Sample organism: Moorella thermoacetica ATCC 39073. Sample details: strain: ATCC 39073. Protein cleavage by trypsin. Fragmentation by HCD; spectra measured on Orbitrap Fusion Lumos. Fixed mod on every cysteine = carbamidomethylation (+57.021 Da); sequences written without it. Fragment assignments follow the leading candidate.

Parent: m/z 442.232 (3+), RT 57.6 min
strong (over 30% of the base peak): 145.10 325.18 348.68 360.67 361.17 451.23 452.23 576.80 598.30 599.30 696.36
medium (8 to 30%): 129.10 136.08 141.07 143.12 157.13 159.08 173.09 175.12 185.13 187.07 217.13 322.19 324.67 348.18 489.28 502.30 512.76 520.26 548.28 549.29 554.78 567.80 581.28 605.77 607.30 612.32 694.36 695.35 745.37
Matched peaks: y4 at 502.30, y9++ at 520.26, y10++ at 576.80, y11++ at 612.32, b2 at 173.09, y1-H2O at 129.10, y10-H2O++ at 567.80, a2 at 145.10
Assignment: TAIAVDTIINQK with a calcium ion in place of two protons (+37.947 Da); the site is not settled, speculative